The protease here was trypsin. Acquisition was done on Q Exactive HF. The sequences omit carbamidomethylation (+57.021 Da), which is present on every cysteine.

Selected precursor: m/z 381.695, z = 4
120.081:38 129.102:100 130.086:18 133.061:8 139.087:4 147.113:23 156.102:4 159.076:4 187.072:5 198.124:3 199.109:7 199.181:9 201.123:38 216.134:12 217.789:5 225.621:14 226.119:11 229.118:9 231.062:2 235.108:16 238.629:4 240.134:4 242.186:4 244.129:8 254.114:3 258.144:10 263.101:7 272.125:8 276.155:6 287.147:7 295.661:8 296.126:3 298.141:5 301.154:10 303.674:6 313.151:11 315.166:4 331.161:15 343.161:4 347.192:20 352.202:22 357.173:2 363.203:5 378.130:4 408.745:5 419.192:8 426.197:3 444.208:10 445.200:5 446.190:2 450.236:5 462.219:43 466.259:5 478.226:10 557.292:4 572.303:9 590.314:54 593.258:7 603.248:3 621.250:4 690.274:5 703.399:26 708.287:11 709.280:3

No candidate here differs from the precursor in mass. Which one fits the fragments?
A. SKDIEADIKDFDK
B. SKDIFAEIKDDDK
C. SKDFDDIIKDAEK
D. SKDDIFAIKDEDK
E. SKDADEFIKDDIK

Answer: C, SKDFDDIIKDAEK.

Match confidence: firm, 99%
Explained peaks: 147.113 y1; 276.155 y2; 347.192 y3; 462.219 y4; 590.314 y5; 295.661 y5^2; 703.399 y6; 352.202 y6^2; 408.745 y7^2; 466.259 y8^2; 216.134 b2; 331.161 b3; 478.226 b4; 593.258 b5; 708.287 b6; 129.102 y1-H2O; 130.086 y1-NH3; 258.144 y2-H2O; 444.208 y4-H2O; 572.303 y5-H2O; 287.147 y5-NH3^2; 198.124 b2-H2O; 199.109 b2-NH3; 313.151 b3-H2O; 690.274 b6-H2O; 450.236 a4; 159.076 int DA-CO; 187.072 int DA; 201.123 int DI-CO; 229.118 int DI; 231.062 int DD; 235.108 int DF-CO; 242.186 int IK; 244.129 int KD; 263.101 int DF; 315.166 int KDA; 378.130 int DFD; 120.081 immonium F